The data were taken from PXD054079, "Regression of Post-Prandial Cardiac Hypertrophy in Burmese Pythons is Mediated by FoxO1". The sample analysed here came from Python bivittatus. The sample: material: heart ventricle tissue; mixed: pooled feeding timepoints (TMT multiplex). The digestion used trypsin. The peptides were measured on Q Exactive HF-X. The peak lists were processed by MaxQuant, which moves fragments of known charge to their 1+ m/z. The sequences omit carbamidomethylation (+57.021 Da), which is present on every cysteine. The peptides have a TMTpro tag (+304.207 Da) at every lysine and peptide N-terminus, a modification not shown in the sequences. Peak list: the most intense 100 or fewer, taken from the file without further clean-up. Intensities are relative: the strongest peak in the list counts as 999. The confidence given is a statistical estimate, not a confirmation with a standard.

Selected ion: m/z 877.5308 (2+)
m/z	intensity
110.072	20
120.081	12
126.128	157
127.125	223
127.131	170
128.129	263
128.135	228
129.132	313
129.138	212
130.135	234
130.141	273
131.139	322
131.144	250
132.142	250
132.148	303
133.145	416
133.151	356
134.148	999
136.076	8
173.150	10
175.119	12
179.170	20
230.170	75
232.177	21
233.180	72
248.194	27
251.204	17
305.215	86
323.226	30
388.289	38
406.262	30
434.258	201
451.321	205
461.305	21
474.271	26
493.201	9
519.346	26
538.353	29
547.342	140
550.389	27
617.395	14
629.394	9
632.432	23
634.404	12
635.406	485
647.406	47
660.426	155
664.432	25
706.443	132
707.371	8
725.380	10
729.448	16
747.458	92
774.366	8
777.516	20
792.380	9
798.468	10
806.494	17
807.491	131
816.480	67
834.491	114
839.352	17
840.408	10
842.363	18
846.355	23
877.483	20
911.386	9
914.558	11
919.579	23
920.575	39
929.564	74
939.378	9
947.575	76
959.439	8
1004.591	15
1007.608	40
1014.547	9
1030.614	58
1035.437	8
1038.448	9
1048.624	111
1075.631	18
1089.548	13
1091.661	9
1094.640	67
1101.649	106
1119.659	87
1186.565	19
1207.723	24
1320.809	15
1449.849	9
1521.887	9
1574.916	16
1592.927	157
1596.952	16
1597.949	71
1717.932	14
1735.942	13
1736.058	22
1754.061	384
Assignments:
y1 +K 451.321
y2 +S 538.353
y3 +P 635.406
y4 +A 706.443
y5 +T 807.491
y6 +I 920.575
y7 +S 1007.608
y8 +S 1094.640
y9 +L 1207.723
y10 +L 1320.809
b1 +E 434.258
b2 +L 547.342
b3 +L 660.426
b4 +S 747.458
b5 +S 834.491
b6 +I 947.575
b7 +T 1048.624
b8 +A 1119.659
y3-H2O 617.395
b4-H2O 729.448
b5-H2O 816.480
b6-H2O 929.564
b7-H2O 1030.614
b8-H2O 1101.649
a1 406.262
a2 519.346
a3 632.432
a5 806.494
a6 919.579
a8 1091.661
p 1754.061
tag ion 305.215
reporter ion 126.128
reporter ion 127.125
reporter ion 127.131
reporter ion 128.129
reporter ion 128.135
reporter ion 129.132
reporter ion 129.138
reporter ion 130.135
reporter ion 130.141
reporter ion 131.139
reporter ion 131.144
reporter ion 132.142
reporter ion 132.148
reporter ion 133.145
reporter ion 133.151
reporter ion 134.148
Proposed sequence: ELLSSITAPSK (0.99)
Modified residues: only the fixed ones; Cleavages seen: 10 of 10; Protein match: Pigment epithelium-derived factor (SERPINF1, A0A9F2REC2); Location: 123-133; Observed mass: 1753.047 Da